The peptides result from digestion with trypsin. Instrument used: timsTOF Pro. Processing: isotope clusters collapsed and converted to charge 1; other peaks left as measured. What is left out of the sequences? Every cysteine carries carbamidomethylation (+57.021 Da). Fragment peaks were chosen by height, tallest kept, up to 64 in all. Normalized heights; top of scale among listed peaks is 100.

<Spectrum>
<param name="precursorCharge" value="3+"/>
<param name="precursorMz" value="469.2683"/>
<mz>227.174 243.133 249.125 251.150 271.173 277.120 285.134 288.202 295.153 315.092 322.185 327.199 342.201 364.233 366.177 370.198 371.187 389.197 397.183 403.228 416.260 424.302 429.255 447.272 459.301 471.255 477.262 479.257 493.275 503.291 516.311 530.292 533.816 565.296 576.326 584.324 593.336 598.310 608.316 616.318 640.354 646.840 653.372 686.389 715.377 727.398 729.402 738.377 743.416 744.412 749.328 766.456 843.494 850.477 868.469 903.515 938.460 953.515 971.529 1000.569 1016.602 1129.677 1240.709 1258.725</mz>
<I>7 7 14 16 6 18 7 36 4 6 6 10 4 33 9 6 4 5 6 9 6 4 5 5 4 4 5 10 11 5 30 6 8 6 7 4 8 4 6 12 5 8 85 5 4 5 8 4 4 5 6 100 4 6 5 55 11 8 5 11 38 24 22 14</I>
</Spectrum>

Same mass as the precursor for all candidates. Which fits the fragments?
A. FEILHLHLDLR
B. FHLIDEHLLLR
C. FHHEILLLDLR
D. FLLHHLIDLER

A, sequence FEILHLHLDLR. Matched b and y ions: 12 for A, 3 for B, 5 for C and 1 for D.

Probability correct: 99%
Peak identities: 227.174: internal-IL, 243.133: internal-EI, 249.125: a2, 251.150: internal-LH, 271.173: y2-17, 277.120: b2, 288.202: y2, 342.201: internal-LDL, 364.233: internal-ILH, 366.177: internal-HLD, 403.228: y3, 479.257: internal-LHLD, 493.275: internal-EILH, 503.291: b4, 516.311: y4, 640.354: b5, 653.372: y5, 766.456: y6, 903.515: y7, 1016.602: y8, 1129.677: y9, 1240.709: y10-18, 1258.725: y10